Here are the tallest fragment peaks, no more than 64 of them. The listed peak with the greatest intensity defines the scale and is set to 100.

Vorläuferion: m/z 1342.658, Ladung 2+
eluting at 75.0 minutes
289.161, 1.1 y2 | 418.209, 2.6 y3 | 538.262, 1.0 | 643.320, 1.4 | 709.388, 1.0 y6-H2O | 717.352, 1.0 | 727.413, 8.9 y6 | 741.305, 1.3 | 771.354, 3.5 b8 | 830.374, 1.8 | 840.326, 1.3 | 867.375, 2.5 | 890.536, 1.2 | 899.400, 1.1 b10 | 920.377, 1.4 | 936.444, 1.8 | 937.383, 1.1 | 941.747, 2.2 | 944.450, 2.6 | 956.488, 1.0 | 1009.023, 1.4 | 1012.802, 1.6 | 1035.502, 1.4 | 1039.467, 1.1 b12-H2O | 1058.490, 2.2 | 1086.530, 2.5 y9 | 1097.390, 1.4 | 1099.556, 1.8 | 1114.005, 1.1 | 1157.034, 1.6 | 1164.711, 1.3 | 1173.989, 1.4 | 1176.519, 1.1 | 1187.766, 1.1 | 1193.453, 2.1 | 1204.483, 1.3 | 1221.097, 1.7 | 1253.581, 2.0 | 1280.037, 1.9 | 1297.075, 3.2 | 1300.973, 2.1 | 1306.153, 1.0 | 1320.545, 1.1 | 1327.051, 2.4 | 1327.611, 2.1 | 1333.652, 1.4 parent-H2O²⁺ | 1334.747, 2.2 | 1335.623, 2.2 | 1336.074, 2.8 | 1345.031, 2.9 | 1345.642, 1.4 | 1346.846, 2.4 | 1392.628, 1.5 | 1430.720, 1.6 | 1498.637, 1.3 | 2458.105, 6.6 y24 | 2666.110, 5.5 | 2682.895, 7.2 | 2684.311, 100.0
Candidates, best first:
1) IIEDGDGAGAGTTVNNLEETPVIENR (probable, 90%)
Modifications: none; Molecular formula: C111H182N32O45; Monoisotopic mass: 2683.2937 Da; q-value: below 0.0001; From protein: Pericentriolar material 1 protein (PCM1, Q15154); Protein positions: 1546-1571; Taxon: Homo sapiens; Order not fixed by the main ion series: E3-A8, G9-A10, G11-L17, E18-T20, P21-I23, N25-R26

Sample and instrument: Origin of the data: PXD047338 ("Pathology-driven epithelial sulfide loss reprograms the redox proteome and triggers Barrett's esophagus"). Species: Homo sapiens. Experimental condition: material: esophageal biopsy. Protease: trypsin. Acquisition instrument: timsTOF Pro 2.